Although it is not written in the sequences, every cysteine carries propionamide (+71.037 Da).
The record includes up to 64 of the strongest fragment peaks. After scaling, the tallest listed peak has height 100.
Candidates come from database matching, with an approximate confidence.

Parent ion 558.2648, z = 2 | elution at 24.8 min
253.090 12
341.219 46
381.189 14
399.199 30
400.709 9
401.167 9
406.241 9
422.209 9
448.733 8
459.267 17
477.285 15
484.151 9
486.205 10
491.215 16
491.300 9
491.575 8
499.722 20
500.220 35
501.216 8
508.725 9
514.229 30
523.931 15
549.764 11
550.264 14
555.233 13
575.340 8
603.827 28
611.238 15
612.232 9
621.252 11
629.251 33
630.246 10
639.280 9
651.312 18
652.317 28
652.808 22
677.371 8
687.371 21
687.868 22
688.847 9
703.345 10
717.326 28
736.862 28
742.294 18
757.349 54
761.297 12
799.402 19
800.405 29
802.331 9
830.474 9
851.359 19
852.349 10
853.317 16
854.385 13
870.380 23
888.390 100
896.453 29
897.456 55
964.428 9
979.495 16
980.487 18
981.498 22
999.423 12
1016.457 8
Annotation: 399.199 y3, 514.229 y4, 629.251 y5, 757.349 y6, 888.390 y7, 1016.457 y8, 508.725 y8^2+, 717.326 b6, 854.385 b7, 381.189 y3-H2O, 611.238 y5-H2O, 612.232 y5-NH3, 870.380 y7-H2O, 999.423 y8-NH3, 499.722 y8-H2O^2+, 500.220 y8-NH3^2+
Proposed peptides: {"VQMKDDHDK": "99%"}
Molecular formula: C45H74N14O17S
Monoisotopic mass: 1114.5077 Da
Mass error: +6.6 ppm
Cleavages seen: 7 of 8
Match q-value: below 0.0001
Protein match: Proteasome subunit beta type-2 (PSMB2, P49721)
Organism: Homo sapiens
Cleavage: one end was not made by the enzyme
Order not fixed by the main ion series: D8-K9

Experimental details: The analysed material came from Homo sapiens. Sample details: material: cerebral cortex; clinical group: Alzheimer disease; extract: sarkosyl-insoluble fraction. The protease used was trypsin. MS used: timsTOF Pro.